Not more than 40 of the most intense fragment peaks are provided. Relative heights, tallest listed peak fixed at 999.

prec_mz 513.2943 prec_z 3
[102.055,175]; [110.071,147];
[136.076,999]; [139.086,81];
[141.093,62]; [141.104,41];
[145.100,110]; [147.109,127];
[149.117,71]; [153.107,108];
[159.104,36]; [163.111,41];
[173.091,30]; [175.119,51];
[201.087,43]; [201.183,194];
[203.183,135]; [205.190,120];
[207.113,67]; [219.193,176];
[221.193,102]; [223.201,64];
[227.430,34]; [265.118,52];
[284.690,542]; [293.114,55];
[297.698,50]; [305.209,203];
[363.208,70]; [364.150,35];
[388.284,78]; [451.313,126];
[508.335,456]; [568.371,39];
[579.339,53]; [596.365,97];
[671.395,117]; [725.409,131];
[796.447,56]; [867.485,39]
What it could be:
* K(+304.21)YEAAYGK(+304.21) (moderate)
* (+304.21)-KYEAAYGK(+304.21) (very low)
What each peak is (top candidate):
- 102.055: E immonium
- 136.076: Y immonium
- 173.091: int. EA-CO
- 201.087: int. EA
- 305.209: cleaved tag
- 363.208: b3^2
- 364.150: int. YEA
- 451.313: y1
- 508.335: y2
- 568.371: a2
- 579.339: b2-NH3
- 596.365: b2
- 671.395: y3
- 725.409: b3
- 796.447: b4
- 867.485: b5

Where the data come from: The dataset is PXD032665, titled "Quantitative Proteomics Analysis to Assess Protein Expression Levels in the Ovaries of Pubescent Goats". In terms of species, the sample is from Capra hircus. Experimental condition: strain: Anhui white goat; material: ovary; itraq mix: prepubertal and pubertal ovaries. Protein digestion was performed with trypsin. Which instrument? Q Exactive HF.